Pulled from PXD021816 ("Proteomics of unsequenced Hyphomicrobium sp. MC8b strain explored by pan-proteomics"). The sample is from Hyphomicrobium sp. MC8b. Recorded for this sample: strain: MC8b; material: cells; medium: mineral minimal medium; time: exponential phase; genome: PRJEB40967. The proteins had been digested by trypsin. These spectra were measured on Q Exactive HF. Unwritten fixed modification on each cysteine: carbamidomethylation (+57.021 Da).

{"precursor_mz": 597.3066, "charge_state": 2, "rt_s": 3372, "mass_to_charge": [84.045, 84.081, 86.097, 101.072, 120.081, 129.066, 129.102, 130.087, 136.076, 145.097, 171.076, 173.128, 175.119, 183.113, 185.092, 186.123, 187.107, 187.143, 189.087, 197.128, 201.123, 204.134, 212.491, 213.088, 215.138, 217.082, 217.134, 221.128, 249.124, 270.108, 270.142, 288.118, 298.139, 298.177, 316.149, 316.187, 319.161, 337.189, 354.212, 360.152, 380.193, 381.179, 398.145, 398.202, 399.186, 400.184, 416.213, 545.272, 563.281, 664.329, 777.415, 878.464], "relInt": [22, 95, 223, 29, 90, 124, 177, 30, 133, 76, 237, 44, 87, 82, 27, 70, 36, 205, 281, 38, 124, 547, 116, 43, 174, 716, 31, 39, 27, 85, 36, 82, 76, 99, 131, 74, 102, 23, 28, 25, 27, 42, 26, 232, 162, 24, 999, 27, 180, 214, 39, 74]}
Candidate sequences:
1) TDVTITFPDGK 0.99
PTMs: none; Molecular formula: C53H84N12O19; Explained intensity: 83%; Backbone bonds with an ion: 8 of 10; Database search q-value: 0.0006; Precursor neutral mass: 1192.599 Da; Stretches of unproven order: T1-D2, G10-K11
Explained peaks: y(2) at 204.13 | y(3) at 319.16 | y(4) at 416.21 | y(5) at 563.28 | y(6) at 664.33 | y(7) at 777.42 | y(8) at 878.46 | b(2) at 217.08 | b(3) at 316.15 | y(1)-H2O at 129.10 | y(1)-NH3 at 130.09 | y(2)-H2O at 186.12 | y(2)-NH3 at 187.11 | y(4)-H2O at 398.20 | y(5)-H2O at 545.27 | b(3)-H2O at 298.14 | b(4)-H2O at 399.19 | a(2) at 189.09 | int VT-CO at 173.13 | int VT-H2O at 183.11 | int PD-CO at 185.09 | int TI-CO at 187.14 | int TI-H2O at 197.13 | int VT at 201.12 | int PD at 213.09 | int TI at 215.14 | int TF-CO at 221.13 | int TF at 249.12 | int PDG at 270.11 | int TIT-H2O at 298.18 | int TIT at 316.19 | int FPD at 360.15 | imm K-NH3 at 84.08 | imm L/I at 86.10 | imm F at 120.08